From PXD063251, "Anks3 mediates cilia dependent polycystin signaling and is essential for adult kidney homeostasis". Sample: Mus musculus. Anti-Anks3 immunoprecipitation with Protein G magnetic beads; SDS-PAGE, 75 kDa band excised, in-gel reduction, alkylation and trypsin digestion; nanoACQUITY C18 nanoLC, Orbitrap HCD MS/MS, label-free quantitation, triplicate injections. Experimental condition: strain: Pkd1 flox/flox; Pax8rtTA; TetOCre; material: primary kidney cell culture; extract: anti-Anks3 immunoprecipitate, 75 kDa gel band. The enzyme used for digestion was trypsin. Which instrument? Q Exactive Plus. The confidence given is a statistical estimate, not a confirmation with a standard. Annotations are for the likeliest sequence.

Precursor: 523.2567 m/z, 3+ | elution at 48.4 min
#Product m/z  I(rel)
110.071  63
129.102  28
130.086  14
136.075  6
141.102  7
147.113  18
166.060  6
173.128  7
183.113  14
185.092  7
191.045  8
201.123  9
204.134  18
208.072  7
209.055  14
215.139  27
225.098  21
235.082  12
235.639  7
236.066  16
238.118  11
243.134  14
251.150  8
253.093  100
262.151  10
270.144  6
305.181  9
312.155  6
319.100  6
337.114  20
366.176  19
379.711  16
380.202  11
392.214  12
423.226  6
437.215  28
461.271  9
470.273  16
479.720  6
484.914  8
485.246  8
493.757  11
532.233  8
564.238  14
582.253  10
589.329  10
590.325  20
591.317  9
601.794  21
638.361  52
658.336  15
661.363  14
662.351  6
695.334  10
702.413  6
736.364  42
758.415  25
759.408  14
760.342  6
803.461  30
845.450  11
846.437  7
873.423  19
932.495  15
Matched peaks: {"147.113": "y(1)+ +K", "204.134": "y(2)+ +G", "305.181": "y(3)+ +T", "392.214": "y(4)+ +S", "736.364": "y(7)+ +GC(pam)I", "873.423": "y(8)+ +H", "437.215": "y(8)++", "493.757": "y(9)++ +I", "601.794": "y(11)++ +SE", "658.336": "y(12)++ +I", "484.914": "y(13)+++ +H", "253.093": "b(2)+ +DH", "366.176": "b(3)+ +I", "582.253": "b(5)+ +SE", "695.334": "b(6)+ +I", "532.233": "b(9)++ +HGC(pam)", "129.102": "y(1)-H2O+", "130.086": "y(1)-NH3+", "485.246": "y(9)-NH3++", "235.082": "b(2)-H2O+", "564.238": "b(5)-H2O+", "225.098": "a(2)+", "173.128": "IS-CO internal", "183.113": "IS-H2O internal", "201.123": "IS internal", "215.139": "EI-CO internal", "243.134": "EI internal", "251.150": "HI internal", "110.071": "immonium H"}
Likeliest peptide: DHISEIHGC(pam)ISTGK
Assignment confidence: medium